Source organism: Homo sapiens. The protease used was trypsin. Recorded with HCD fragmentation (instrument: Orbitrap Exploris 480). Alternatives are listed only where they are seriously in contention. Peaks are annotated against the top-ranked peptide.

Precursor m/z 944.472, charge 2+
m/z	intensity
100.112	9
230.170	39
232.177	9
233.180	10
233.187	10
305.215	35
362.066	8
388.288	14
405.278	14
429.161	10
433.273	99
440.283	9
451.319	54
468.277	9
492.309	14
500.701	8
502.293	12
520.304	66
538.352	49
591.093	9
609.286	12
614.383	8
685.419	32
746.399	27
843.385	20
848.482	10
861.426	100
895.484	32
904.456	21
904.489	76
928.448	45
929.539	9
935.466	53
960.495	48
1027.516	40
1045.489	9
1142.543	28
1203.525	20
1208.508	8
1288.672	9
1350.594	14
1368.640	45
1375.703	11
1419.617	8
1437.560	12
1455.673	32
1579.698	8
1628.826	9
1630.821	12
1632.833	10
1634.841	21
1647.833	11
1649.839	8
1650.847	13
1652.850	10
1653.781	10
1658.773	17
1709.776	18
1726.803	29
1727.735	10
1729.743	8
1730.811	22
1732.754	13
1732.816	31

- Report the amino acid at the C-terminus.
  K, that is, lysine.

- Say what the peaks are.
  cleaved tag (305.215), a1 (405.278), internal SPED (429.161), b1 (433.273), y1 (451.319), a2 (492.309), b2-H2O (502.293), b2 (520.304), y2 (538.352), y3 (685.419), b4 (746.399), b5 (861.426), parent-H3PO4^2+ (895.484), y4 (928.448), parent-H2O^2+ (935.466), b6 (960.495), y5 (1027.516), y6 (1142.543), b7 (1203.525), b8 (1350.594), y8 (1368.640), b9-H2O (1419.617), y9 (1455.673)

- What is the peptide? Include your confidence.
  1) (+304.21)-QSPEDVY(+79.97)FSK(+304.21) (confidence 0.99)

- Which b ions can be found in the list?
  b1, b2, b4, b5, b6, b7 and b8.